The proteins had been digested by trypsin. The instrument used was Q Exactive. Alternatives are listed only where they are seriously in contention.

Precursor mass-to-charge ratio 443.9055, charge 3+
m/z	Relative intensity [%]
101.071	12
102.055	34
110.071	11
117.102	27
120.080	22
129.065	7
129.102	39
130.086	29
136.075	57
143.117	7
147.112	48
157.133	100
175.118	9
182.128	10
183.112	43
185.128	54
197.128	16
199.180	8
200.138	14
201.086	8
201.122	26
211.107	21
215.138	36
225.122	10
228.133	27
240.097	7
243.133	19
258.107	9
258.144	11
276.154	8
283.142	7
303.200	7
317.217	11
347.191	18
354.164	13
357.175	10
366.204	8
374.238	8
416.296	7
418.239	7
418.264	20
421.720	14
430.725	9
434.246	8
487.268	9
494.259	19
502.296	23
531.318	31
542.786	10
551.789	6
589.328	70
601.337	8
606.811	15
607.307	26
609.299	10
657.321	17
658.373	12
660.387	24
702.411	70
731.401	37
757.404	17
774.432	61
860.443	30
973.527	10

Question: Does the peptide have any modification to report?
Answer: No, nothing to report.

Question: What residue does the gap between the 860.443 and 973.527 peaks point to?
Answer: The peaks are 113.084 apart, matching leucine or isoleucine (L/I) with residue mass 113.084.

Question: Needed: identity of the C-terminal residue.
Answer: Residue: lysine (K).

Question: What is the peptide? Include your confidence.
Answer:
  VQELEAELRDK (confidence 99%)

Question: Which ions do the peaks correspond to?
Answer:
Q immonium	101.071
E immonium	102.055
y_1-H2O	129.102
y_1-NH3	130.086
y_1	147.112
a_2	200.138
b_2-NH3	211.107
b_2	228.133
b_3	357.175
y_6++	366.204
y_3	418.239
y_7-H2O++	421.720
y_7++	430.725
y_8++	487.268
y_4	531.318
y_9-H2O++	542.786
y_9++	551.789
y_10-H2O++	606.811
y_10-NH3++	607.307
y_6	731.401
y_7	860.443
y_8	973.527

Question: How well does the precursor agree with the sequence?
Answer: theoretical_mz=443.9051; error=+0.8 ppm.

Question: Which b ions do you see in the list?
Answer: b2 and b3.